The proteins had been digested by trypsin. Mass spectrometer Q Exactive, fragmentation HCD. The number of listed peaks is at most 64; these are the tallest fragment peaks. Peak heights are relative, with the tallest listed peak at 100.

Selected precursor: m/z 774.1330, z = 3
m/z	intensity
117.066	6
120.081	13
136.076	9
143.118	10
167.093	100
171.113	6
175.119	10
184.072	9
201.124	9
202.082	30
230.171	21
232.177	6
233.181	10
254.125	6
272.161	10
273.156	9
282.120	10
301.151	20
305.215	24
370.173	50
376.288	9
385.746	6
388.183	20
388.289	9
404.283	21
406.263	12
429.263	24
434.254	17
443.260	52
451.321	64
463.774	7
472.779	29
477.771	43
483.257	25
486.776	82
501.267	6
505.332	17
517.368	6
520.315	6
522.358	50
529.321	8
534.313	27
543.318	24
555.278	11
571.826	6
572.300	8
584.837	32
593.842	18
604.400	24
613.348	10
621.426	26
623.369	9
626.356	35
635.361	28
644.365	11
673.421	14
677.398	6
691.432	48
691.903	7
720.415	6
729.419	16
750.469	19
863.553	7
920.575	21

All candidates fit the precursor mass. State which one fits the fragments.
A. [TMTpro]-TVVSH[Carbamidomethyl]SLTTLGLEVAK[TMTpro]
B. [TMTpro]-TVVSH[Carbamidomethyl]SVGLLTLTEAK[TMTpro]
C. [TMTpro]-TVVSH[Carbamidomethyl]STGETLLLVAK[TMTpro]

[TMTpro]-TVVSH[Carbamidomethyl]SLTTLGLEVAK[TMTpro], listed as A. Matches (b and y ions) = 16 for A, 8 for B and 9 for C.

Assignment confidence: 90%
Explained peaks:
451.321: y1+
522.358: y2+
621.426: y3+
750.469: y4+
863.553: y5+
920.575: y6+
406.263: b1+
505.332: b2+
604.400: b3+
691.432: b4+
443.260: b5++
486.776: b6++
543.318: b7++
593.842: b8++
644.365: b9++
729.419: b11++
673.421: b4-H2O+
434.254: b5-H2O++
477.771: b6-H2O++
534.313: b7-H2O++
584.837: b8-H2O++
635.361: b9-H2O++
691.903: b10-H2O++
720.415: b11-H2O++
143.118: internal LG-CO
171.113: internal LG
201.124: internal SL
254.125: internal SH[Carbamidomethyl]-CO
272.161: internal TLG
282.120: internal SH[Carbamidomethyl]
305.215: whole tag